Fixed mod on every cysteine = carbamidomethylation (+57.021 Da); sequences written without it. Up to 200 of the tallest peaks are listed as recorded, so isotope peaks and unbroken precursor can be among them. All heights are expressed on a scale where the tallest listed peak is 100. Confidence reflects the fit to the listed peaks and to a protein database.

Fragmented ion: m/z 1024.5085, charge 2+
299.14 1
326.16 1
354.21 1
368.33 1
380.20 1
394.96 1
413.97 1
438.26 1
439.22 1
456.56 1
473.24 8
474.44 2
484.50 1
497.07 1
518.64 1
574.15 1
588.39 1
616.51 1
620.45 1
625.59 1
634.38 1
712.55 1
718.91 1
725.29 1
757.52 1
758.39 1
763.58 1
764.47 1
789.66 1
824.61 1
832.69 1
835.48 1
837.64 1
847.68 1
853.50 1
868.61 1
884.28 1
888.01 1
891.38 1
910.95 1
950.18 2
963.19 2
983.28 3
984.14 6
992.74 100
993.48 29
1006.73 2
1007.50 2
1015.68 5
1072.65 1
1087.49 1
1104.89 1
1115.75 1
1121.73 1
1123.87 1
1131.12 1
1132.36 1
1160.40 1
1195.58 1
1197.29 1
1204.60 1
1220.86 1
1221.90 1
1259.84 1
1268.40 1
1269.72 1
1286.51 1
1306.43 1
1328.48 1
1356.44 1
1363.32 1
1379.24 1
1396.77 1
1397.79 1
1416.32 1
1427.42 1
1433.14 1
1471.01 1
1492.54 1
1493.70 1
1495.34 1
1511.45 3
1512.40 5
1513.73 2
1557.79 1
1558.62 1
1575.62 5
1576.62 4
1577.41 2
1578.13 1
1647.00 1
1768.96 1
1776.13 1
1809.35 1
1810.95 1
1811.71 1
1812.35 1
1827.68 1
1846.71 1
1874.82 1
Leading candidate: LAQALHEM[+15.9949]REQHDAQVR (60%)
Measured neutral mass: 2047.002 Da
Fragment annotation: 473.24 -> y4, 1015.68 -> parent-H2O^2, 1575.62 -> b13, 1576.62 -> b13 isotope

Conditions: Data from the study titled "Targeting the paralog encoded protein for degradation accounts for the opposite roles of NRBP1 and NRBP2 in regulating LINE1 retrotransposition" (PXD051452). The sample was sourced from Homo sapiens. Conditions of this sample: strain: MCF-7; material: cells; extract: immunoprecipitate, in-gel trypsin digest. Protein cleavage by trypsin. MS2 resolution: low (0.5 m/z tolerance).